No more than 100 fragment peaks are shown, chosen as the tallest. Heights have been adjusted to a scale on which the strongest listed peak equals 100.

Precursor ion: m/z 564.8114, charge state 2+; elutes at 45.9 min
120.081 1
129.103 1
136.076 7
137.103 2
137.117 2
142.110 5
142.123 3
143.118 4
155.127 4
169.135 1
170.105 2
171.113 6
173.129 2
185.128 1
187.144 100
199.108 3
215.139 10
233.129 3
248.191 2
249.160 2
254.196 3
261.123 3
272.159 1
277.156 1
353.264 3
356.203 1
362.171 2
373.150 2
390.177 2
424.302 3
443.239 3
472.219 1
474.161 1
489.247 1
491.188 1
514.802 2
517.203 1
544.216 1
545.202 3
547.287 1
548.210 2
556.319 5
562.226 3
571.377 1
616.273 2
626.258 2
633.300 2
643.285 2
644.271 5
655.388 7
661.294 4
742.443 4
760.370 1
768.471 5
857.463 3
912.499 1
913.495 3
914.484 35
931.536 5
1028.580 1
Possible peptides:
#1 TIGDGNFAVVK[Label:13C(6)15N(2)] (99%)
Modifications: a heavy SILAC label on K11 | Chemical formula: C44[13C]6H81N11[15N]2O16 | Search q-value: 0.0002 | Species: Homo sapiens | Residues whose order the peaks leave open: T1-I2, D4-F7
Explained peaks:
| m/z | ion |
|---|---|
| 155.127 | y1 +K[Label:13C(6)15N(2)] |
| 254.196 | y2 +V |
| 353.264 | y3 +V |
| 424.302 | y4 +A |
| 857.463 | y8 |
| 914.484 | y9 +G |
| 215.139 | b2 +TI |
| 272.159 | b3 +G |
| 137.117 | y1-18 |
| 187.144 | a2 |
| 143.118 | IG-28 internal |
| 171.113 | IG internal |
| 390.177 | GNFA internal |
| 120.081 | imm F |

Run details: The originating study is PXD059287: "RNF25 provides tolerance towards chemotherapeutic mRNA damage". Sample source (organism): Homo sapiens. Experimental condition: strain: HAP1; material: cells; dose: 5 µM; time: 4 hours; extract: diGly (ubiquitin remnant) peptide enrichment. Cleavage enzyme: trypsin. Fragmentation: HCD; instrument: Q Exactive Plus.